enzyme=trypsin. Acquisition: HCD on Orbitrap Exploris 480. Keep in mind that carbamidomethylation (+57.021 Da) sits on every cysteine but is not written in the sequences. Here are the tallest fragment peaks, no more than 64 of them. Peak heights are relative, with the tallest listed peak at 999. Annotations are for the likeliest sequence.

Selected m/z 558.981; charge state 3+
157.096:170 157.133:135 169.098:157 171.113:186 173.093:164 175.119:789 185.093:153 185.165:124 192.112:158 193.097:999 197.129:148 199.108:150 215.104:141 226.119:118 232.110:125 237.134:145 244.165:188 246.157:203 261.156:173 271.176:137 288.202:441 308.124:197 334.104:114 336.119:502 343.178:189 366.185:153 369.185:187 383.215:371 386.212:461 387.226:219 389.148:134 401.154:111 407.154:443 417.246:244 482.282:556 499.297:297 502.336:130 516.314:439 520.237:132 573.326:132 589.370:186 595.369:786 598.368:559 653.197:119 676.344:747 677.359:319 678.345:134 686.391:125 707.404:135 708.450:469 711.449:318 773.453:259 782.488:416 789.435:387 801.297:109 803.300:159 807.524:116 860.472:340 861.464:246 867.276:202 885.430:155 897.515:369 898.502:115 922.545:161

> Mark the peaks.
175.12 (y1), 288.20 (y2), 860.47 (y8), 773.45 (y7), 387.23 (y7^2), 589.37 (y5), 271.18 (y2-NH3), 573.33 (b5), 502.34 (y4)

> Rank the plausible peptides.
KTLTELESPSSTILR
Est. probability: 0.99

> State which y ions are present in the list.
y1, y2, y4, y5, y7 and y8.

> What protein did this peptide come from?
ORC1/DEAH AAA+ ATPase domain-containing protein (Rmet_1779, Q1LMG8), residues 84 to 98.

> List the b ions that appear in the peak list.
b5.